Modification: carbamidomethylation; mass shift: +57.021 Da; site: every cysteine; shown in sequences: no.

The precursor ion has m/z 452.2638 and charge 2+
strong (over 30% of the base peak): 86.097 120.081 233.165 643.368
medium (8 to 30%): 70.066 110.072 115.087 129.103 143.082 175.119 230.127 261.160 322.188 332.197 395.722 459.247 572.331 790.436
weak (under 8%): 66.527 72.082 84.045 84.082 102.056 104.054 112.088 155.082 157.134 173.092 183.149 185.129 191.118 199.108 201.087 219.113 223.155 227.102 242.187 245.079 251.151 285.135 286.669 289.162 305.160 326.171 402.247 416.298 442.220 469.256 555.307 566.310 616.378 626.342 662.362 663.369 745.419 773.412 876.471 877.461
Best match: LFALHFR
Confidence: 99%
Next best: none
Modifications: none; Molecular formula: C45H66N12O8; Protein: Formyl transferase N-terminal domain-containing protein (Pden_0090, A1AY63); Organism: Paracoccus denitrificans
Peak assignments:
- 175.119: y1 +R
- 322.188: y2 +F
- 459.247: y3 +H
- 572.331: y4 +L
- 286.669: y4²⁺
- 643.368: y5 +A
- 790.436: y6 +F
- 395.722: y6²⁺
- 261.160: b2 +LF
- 332.197: b3 +A
- 305.160: y2-NH3
- 442.220: y3-NH3
- 555.307: y4-NH3
- 626.342: y5-NH3
- 773.412: y6-NH3
- 233.165: a2
- 157.134: internal-AL-CO
- 185.129: internal-AL
- 191.118: internal-FA-CO
- 219.113: internal-FA
- 223.155: internal-LH-CO
- 251.151: internal-LH
- 285.135: internal-HF
- 469.256: internal-FALH
- 86.097: imm. L/I
- 110.072: imm. H
- 112.088: imm. R-NH3
- 120.081: imm. F

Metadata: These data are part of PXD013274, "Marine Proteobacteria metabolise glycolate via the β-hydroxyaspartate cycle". Sample: Paracoccus denitrificans PD1222. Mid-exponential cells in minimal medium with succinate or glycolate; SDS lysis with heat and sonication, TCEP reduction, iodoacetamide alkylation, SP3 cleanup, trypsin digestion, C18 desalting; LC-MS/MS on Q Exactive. The digesting enzyme was trypsin. The experiment used Q Exactive as its mass spectrometer.